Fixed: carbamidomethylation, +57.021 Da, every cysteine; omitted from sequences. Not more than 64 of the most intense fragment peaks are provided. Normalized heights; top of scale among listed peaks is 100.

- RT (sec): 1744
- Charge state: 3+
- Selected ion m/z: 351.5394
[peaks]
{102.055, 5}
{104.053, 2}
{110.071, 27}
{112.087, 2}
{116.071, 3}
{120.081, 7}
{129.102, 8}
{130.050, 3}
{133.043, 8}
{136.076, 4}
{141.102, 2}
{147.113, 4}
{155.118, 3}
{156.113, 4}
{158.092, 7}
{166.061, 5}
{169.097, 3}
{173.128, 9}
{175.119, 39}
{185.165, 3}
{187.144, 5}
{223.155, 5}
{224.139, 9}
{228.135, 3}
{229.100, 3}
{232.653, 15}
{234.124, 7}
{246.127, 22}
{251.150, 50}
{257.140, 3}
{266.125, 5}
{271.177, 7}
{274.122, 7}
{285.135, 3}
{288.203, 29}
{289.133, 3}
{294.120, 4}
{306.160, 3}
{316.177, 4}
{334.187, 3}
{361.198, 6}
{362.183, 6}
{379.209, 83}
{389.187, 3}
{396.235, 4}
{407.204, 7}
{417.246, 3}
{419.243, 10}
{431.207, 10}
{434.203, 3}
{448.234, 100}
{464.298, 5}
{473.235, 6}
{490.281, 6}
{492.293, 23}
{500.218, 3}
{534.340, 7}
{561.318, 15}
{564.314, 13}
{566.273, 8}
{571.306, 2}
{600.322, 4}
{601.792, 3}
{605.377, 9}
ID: LHQILCLR 99%
Modifications: only the fixed ones
Chemical formula: C46H81N15O11S
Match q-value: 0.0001
Protein's organism: Homo sapiens
Measured neutral mass: 1051.596 Da
Peaks accounted for:
ion	m/z
y1	175.119
y2	288.203
y3	448.234
y4	561.318
b2	251.150
b3	379.209
b4	492.293
b5	605.377
y1-NH3	158.092
y2-NH3	271.177
y3-NH3	431.207
b3-H2O	361.198
b3-NH3	362.183
a2	223.155
a4	464.298
int. LC-CO	246.127
int. HQ	266.125
int. LC	274.122
Imm-H	110.071
Imm-R-NH3	112.087
Imm-C(cam)	133.043

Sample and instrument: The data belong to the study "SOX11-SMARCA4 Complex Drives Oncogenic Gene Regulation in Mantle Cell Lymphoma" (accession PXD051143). The sample analysed here came from Homo sapiens. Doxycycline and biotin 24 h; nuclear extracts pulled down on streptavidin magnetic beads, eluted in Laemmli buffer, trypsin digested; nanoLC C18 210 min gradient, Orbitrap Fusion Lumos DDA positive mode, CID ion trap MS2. Recorded for this sample: strain: JVM2; material: nuclear protein extract; genotype: BioID2 only (control); treatment: doxycycline 0.1 ug/mL and biotin 50 uM; time: 24 h; extract: streptavidin pull-down of biotinylated proteins. Digestion: trypsin. Instrument and fragmentation method: Orbitrap Fusion Lumos, HCD.